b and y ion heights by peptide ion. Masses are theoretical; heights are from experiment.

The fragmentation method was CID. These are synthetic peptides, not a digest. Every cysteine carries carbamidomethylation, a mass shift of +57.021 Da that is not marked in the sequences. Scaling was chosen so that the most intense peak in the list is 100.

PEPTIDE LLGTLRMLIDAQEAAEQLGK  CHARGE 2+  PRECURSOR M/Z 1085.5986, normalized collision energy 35
1967.063 (7) = b18
1853.979 (14) = b17
1725.920 (20) = b16
1672.869 (5) = y15
1596.878 (21) = b15
1525.841 (23) = b14
1516.768 (5) = y14
1454.804 (29) = b13
1385.727 (5) = y13
1325.761 (25) = b12
1272.643 (11) = y12
1197.702 (17) = b11
1159.559 (19) = y11
1126.665 (100) = b10
1044.532 (86) = y10
1029.057 (9) = y19++
1012.546 (23) = b19++
1011.638 (45) = b9
984.035 (13) = b18++
973.495 (5) = y9
972.515 (15) = y18++
944.004 (4) = y17++
927.493 (8) = b17++
898.554 (19) = b8
893.480 (6) = y16++
863.464 (4) = b16++
845.436 (10) = y8
836.938 (3) = y15++
798.943 (3) = b15++
785.470 (8) = b7
763.424 (5) = b14++
758.887 (4) = y14++
727.905 (6) = b13++
716.394 (16) = y7
693.367 (2) = y13++
663.384 (4) = b12++
654.430 (7) = b6
645.357 (10) = y6
636.825 (3) = y12++
599.355 (3) = b11++
580.283 (2) = y11++
574.320 (10) = y5
563.836 (2) = b10++
522.770 (2) = y10++
498.329 (2) = b5
445.277 (5) = y4
317.218 (3) = y3

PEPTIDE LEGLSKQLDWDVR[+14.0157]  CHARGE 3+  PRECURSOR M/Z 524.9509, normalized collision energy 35
984.536 (2) = b9
817.420 (2) = y6
756.425 (1) = b7
730.381 (17) = y12++
704.336 (7) = y5
665.859 (100) = y11++
643.325 (15) = b11++
637.349 (4) = y10++
628.366 (3) = b6
589.309 (11) = y4
585.811 (3) = b10++
580.807 (19) = y9++
537.291 (3) = y8++
500.271 (3) = b5
492.772 (13) = b9++
473.243 (2) = y7++
435.258 (1) = b8++
413.239 (5) = b4
409.214 (1) = y6++
403.230 (5) = y3
378.716 (2) = b7++
352.672 (2) = y5++
314.687 (2) = b6++
300.155 (4) = b3
295.158 (2) = y4++
288.203 (17) = y2
243.134 (21) = b2
189.135 (2) = y1

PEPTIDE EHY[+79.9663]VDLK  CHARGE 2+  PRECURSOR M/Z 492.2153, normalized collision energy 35
854.381 (3) = y6
837.318 (8) = b6
724.234 (47) = b5
717.322 (13) = y5
609.207 (1) = b4
510.138 (2) = b3
474.292 (37) = y4
427.694 (7) = y6++
419.163 (1) = b6++
375.224 (2) = y3
362.621 (3) = b5++
359.165 (1) = y5++
267.109 (4) = b2
260.197 (100) = y2
147.113 (3) = y1

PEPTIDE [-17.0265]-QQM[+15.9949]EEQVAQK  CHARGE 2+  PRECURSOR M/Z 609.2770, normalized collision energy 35
1071.441 (13) = b9
978.456 (2) = y8
943.383 (45) = b8
872.345 (100) = b7
831.421 (21) = y7
773.277 (22) = b6
702.378 (29) = y6
645.218 (40) = b5
573.336 (40) = y5
516.176 (24) = b4
489.732 (33) = y8++
445.277 (47) = y4
387.133 (26) = b3
346.208 (71) = y3
275.171 (15) = y2
240.098 (4) = b2

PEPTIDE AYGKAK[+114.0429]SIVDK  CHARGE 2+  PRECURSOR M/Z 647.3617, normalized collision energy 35
1147.611 (25) = b10
1059.616 (21) = y9
1032.584 (34) = b9
1002.594 (3) = y8
933.515 (16) = b8
874.499 (63) = y7
820.431 (5) = b7
803.462 (30) = y6
733.399 (22) = b6
611.843 (28) = y10++
574.309 (8) = b10++
561.324 (27) = y5
530.311 (100) = y9++
516.795 (2) = b9++
501.801 (16) = y8++
491.261 (11) = b5
474.292 (9) = y4
467.261 (1) = b8++
420.224 (6) = b4
402.235 (3) = y6++
361.208 (15) = y3
292.129 (2) = b3
262.140 (22) = y2
235.108 (4) = b2

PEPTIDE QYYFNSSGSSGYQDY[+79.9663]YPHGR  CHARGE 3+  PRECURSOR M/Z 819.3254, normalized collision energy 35
1566.601 (3) = y13
1509.579 (1) = y12
1469.597 (1) = b13
1422.547 (2) = y11
1335.515 (2) = y10
1278.494 (2) = y9
1178.475 (3) = b11
1164.455 (3) = y19++
1141.429 (4) = b19++
1121.453 (2) = b10
1115.431 (3) = y8
1112.918 (4) = b18++
1082.923 (50) = y18++
1034.421 (4) = b9
1001.392 (43) = y17++
987.372 (20) = y7
947.389 (1) = b8
927.858 (53) = y16++
890.368 (4) = b7
872.345 (21) = y6
870.836 (47) = y15++
827.320 (11) = y14++
803.336 (25) = b6
783.804 (32) = y13++
755.293 (100) = y12++
716.304 (8) = b5
711.777 (16) = y11++
668.261 (20) = y10++
639.751 (7) = y9++
629.315 (8) = y5
602.261 (5) = b4
558.219 (8) = y8++
494.190 (9) = y7++
466.252 (41) = y4
455.193 (6) = b3
436.676 (17) = y6++
369.199 (4) = y3
315.161 (3) = y5++
292.129 (3) = b2
233.630 (2) = y4++

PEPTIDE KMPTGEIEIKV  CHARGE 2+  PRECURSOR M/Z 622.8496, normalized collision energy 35
1127.613 (3) = b10
1116.597 (22) = y10
999.518 (55) = b9
985.556 (100) = y9
888.504 (6) = y8
886.434 (36) = b8
787.456 (7) = y7
757.391 (6) = b7
730.435 (2) = y6
644.307 (5) = b6
601.392 (19) = y5
564.310 (25) = b10++
558.802 (21) = y10++
515.265 (5) = b5
500.263 (3) = b9++
493.282 (20) = y9++
488.308 (5) = y4
458.243 (3) = b4
444.755 (1) = y8++
443.721 (3) = b8++
365.721 (1) = y6++
359.265 (14) = y3
357.195 (1) = b3
260.143 (10) = b2
246.181 (10) = y2

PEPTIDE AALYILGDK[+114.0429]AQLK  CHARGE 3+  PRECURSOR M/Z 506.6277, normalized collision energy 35
986.563 (1) = y8
873.479 (3) = y7
723.919 (14) = y12++
702.419 (1) = b7
701.430 (1) = y5
688.401 (100) = y11++
645.397 (5) = b6
631.859 (39) = y10++
550.327 (18) = y9++
532.313 (3) = b5
493.785 (9) = y8++
459.293 (32) = y4
437.243 (15) = y7++
419.229 (3) = b4
351.219 (2) = y5++
256.166 (4) = b3